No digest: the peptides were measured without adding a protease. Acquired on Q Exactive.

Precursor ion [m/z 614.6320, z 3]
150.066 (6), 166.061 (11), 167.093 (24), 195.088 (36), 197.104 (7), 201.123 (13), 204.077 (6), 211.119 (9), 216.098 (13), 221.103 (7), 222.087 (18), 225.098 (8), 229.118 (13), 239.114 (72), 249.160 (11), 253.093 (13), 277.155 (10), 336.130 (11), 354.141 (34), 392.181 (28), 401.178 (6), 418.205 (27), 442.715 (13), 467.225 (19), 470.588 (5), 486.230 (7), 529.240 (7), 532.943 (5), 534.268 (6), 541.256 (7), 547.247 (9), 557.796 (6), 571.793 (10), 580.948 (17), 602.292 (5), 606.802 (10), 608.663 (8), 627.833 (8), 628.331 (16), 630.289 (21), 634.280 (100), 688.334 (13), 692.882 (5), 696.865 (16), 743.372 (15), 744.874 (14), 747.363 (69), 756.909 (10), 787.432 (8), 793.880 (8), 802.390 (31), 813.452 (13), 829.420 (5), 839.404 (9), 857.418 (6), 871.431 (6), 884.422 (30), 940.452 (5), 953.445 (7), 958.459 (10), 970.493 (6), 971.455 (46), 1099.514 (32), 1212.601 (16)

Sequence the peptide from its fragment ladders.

The 3+ precursor ion, m/z 614.6320, has neutral mass 1840.874 Da.

y series, C-terminal end first, starting from the mass of water plus a proton (19.018):
y 418.205: +399.187 = residues left unassigned
y 547.247: +129.042 = E
y 634.280: +87.033 = S
y 747.363: +113.083 = L/I
y 884.422: +137.059 = H
y 971.455: +87.033 = S
y 1099.514: +128.059 = Q
y 1212.601: +113.087 = L/I
Remaining mass between the last y ion and MH+: 629.28 = residues left unassigned

b series from the N-terminal end, starting value H+ (1.007):
b2 239.114: +238.107 = perhaps H + T (order unknown)
b3 354.141: +115.027 = D
b4 467.225: +113.084 = L/I
b5 630.289: +163.064 = Y
b6 743.372: +113.083 = L/I
b7 871.431: +128.059 = Q
b8 958.459: +87.028 = S

Result: <238.107>DLYLQSHLSE<399.187>, incomplete where a mass is shown. L stands for leucine or isoleucine, which have the same mass.

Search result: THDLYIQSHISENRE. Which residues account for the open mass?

238.107: TH, 238.107 by calculation
399.187: NRE, 399.187 by calculation
The whole peptide comes to 1840.870 Da, against 1840.874 measured.

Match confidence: almost certain, 99%
Peaks accounted for: y5 at 634.280, b2 at 239.114, y6 at 747.363, y8 at 971.455, b3 at 354.141, y9 at 1099.514, y13^2 at 802.390, y7 at 884.422, internal DLY at 392.181, y3 at 418.205, b5 at 630.289, b4 at 467.225, y14^3 at 580.948, y10 at 1212.601, b6 at 743.372, y12^2 at 744.874, internal QS at 216.098, internal DL at 229.118, y11^2 at 688.334, internal IS at 201.123, y7^2 at 442.715, internal HD at 253.093, internal LY-CO at 249.160, b3-H2O at 336.130, y10^2 at 606.802, b8 at 958.459, internal LY at 277.155, a2 at 211.119, y4 at 547.247, b14-NH3^2 at 839.404, y13-NH3^2 at 793.880, internal SH at 225.098, y4-H2O at 529.240, b2-H2O at 221.103, y8-H2O at 953.445, internal SH-CO at 197.104, y8^2 at 486.230, y9-H2O^2 at 541.256, b7 at 871.431, y3-NH3 at 401.178, b8-H2O at 940.452, a5 at 602.292